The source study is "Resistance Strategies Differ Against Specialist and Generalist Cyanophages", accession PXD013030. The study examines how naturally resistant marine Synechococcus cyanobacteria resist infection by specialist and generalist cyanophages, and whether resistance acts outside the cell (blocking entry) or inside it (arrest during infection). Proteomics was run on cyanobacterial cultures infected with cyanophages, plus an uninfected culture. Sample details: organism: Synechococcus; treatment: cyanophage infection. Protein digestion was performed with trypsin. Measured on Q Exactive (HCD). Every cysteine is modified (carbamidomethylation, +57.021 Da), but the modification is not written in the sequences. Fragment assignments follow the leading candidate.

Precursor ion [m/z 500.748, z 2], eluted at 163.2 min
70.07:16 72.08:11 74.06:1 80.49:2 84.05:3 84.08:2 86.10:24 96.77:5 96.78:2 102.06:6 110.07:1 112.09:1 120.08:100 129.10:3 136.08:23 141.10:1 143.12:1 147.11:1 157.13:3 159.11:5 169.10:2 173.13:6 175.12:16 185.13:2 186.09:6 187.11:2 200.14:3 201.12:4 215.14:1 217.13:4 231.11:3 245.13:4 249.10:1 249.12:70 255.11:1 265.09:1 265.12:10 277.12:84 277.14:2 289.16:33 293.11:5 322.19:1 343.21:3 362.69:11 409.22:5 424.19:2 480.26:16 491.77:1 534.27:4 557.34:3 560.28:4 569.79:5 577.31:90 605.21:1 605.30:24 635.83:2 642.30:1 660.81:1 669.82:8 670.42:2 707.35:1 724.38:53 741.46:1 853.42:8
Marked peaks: {"175.12": "y1", "322.19": "y2", "409.22": "y3", "480.26": "y4", "577.31": "y5", "289.16": "y5 2+", "724.38": "y6", "362.69": "y6 2+", "853.42": "y7", "277.12": "b2", "424.19": "b3", "560.28": "y5-NH3", "707.35": "y6-NH3", "249.12": "a2", "141.10": "internal PA-CO", "169.10": "internal PA", "217.13": "internal FP-CO", "245.13": "internal FP", "70.07": "immonium P", "84.05": "immonium E-H2O", "102.06": "immonium E", "112.09": "immonium R-NH3", "120.08": "immonium F"}
Proposed peptide: FEFPASFR - 99%
Mods: none
Explained intensity: 73%
Bonds covered: 7 of 7
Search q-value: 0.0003
Neutral mass: 999.481 Da